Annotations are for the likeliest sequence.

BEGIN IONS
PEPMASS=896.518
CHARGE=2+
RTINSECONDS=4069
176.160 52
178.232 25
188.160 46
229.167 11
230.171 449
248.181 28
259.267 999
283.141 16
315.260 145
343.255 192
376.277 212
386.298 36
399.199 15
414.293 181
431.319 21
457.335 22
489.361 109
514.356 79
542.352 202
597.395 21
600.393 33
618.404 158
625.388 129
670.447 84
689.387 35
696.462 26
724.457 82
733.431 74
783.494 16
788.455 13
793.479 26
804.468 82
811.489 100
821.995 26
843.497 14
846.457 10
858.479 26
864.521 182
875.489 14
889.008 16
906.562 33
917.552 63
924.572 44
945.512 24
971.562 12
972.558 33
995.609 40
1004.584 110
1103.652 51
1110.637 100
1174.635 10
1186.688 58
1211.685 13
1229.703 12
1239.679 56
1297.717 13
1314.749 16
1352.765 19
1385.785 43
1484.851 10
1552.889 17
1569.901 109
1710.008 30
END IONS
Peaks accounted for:
376.28,y1
489.36,y2
618.40,y3
733.43,y4
804.47,y5
917.55,y6
1004.58,y7
1103.65,y8
343.26,b1
414.29,b2
542.35,b3
689.39,b4
788.46,b5
875.49,b6
1174.64,b9
600.39,y3-18
1186.69,y9-64
1314.75,y10-64
1385.79,y11-64
625.39,b4-64
724.46,b5-64
811.49,b6-64
924.57,b7-64
995.61,b8-64
1110.64,b9-64
1239.68,b10-64
1352.77,b11-64
315.26,a1
386.30,a2
514.36,a3
864.52,precursor-64^2+
230.17,whole tag
Top candidate: (tmt)-LAQM(ox)VSLADEIK(tmt) (confidence 99%)
Chemical formula: C73[13C]8H140N16[15N]2O24S
Monoisotopic mass: 1791.0218 Da
Bond coverage: 11 of 11
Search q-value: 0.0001
Protein's organism: Bacillus subtilis
Residues whose order the peaks leave open: none

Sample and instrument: The biological material was derived from Bacillus subtilis PY79. Recorded for this sample: strain: PY79; material: mature spores; extract: high pH reversed-phase peptide fraction; fraction: 4. Digested with trypsin. Instrument used: Orbitrap Fusion.